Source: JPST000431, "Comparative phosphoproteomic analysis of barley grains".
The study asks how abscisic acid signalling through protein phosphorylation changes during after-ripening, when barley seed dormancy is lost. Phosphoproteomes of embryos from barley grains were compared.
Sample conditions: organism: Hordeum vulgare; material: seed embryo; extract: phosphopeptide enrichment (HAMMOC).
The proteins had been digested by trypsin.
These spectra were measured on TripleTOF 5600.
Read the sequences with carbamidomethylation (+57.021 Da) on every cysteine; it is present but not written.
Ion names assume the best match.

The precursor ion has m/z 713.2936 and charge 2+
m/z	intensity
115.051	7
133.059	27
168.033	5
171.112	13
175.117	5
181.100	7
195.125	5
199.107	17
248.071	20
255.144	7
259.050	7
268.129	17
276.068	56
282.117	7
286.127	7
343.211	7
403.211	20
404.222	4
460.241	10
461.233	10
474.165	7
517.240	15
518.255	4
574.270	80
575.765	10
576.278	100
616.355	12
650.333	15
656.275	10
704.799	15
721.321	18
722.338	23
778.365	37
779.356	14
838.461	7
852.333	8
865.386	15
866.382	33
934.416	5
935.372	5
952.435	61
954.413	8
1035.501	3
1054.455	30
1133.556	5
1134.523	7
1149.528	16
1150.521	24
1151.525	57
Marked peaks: 175.12 = y1+ +R, 403.21 = y5+, 517.24 = y7+ +GG, 574.27 = y8+ +G, 778.37 = y10+ +GF, 865.39 = y11+ +S, 952.44 = y12+ +S, 1150.52 = y14+ +PT, 575.77 = y14++, 276.07 = b2+ +DC, 474.17 = b4+ +PT, 852.33 = b8+, 934.42 = y12-H2O+, 248.07 = a2+, 115.05 = int. GG, 171.11 = int. PT-CO, 199.11 = int. PT
Peptide: DCPTSSGFGGGGGGGR (prob. 99%)
PTMs: only the fixed ones | Molecular formula: C55H84N20O23S | Monoisotopic mass: 1424.5739 Da | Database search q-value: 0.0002 | Residues the ladder does not order: D1-C2, P3-T4, G7-F8